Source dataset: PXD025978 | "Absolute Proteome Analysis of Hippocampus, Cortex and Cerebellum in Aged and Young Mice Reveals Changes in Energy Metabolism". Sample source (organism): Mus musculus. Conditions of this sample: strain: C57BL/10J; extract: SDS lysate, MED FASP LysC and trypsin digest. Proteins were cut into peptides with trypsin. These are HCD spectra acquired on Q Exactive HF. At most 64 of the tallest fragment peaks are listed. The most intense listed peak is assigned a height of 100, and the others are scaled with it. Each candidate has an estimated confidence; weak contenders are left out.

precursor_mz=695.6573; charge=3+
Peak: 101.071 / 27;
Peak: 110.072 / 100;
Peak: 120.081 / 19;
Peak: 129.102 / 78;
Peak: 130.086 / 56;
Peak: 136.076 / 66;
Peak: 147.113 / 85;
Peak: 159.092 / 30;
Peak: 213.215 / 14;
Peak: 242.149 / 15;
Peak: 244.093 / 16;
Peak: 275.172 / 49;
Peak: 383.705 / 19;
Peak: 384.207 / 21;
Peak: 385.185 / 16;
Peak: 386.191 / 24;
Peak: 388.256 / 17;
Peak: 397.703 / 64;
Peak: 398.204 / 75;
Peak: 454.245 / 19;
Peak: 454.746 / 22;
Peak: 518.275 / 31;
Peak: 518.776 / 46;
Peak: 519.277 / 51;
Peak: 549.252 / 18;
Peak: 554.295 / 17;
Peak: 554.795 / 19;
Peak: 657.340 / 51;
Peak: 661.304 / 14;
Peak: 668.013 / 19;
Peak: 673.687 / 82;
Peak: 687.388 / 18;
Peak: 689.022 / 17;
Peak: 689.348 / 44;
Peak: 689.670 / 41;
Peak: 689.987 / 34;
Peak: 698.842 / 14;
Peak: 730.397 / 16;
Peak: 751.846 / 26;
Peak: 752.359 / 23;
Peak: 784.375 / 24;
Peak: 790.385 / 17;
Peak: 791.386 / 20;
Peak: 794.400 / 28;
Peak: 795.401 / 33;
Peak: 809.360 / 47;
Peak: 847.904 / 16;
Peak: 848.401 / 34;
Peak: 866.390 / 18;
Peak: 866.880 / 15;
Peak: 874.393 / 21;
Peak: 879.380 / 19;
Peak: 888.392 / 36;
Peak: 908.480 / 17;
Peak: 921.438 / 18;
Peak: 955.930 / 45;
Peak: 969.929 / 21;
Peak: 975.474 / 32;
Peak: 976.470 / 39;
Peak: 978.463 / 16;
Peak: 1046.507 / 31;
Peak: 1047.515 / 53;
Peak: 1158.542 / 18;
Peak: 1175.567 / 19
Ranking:
  NEQVMYRFRYDDGTYK (90%)
Calculated mass: 2083.9422 Da
Bond coverage: 5 of 15
Organism: Mus musculus
Order taken from the database: N1-E2, Q3-D11, G13-T14
Marked peaks: 147.113 [y1] | 129.102 [y1-H2O] | 136.076 [immonium Y] | 130.086 [y1-NH3] | 809.360 [b12++] | 888.392 [b14++] | 848.401 [y13-H2O++] | 101.071 [immonium Q] | 751.846 [b11++] | 969.929 [b15++] | 120.081 [immonium F] | 244.093 [b2]